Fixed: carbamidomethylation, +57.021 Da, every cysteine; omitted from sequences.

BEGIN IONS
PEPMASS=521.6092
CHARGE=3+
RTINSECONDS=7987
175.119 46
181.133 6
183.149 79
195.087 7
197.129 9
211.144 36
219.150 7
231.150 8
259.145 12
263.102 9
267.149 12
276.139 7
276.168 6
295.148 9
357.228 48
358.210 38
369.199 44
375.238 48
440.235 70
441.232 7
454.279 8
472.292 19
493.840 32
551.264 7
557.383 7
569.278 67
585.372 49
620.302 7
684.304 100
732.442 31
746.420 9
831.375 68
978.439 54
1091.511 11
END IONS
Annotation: 684.304 [y6] | 183.149 [internal PI-CO] | 440.235 [y4] | 831.375 [y7] | 569.278 [y5] | 978.439 [y8] | 585.372 [b5] | 357.228 [b3-H2O] | 375.238 [b3] | 175.119 [y1] | 369.199 [y3] | 358.210 [b3-NH3] | 211.144 [internal PI] | 732.442 [b6] | 472.292 [b4] | 259.145 [b2-NH3] | 1091.511 [y9] | 197.129 [internal VP] | 263.102 [internal FD] | 295.148 [y2-NH3] | 454.279 [b4-H2O] | 620.302 [internal PIFFD] | 551.264 [y5-H2O] | 276.139 [y5-H2O^2+] | 195.087 [internal GH] | 557.383 [a5] | 276.168 [b2]
Peptide call: KFVPIFFDEAGHR (prob. 99%)
Modifications: none; Calculated monoisotopic mass: 1561.8041 Da; Error: +1.0 ppm; Intensity explained: 92%; Backbone bonds with an ion: 10 of 12; Peptide ends: one end was not made by the enzyme; Order taken from the database: K1-F2, G11-H12

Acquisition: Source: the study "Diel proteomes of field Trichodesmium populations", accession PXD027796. Proteolysis: trypsin. Source instrument: Q Exactive HF.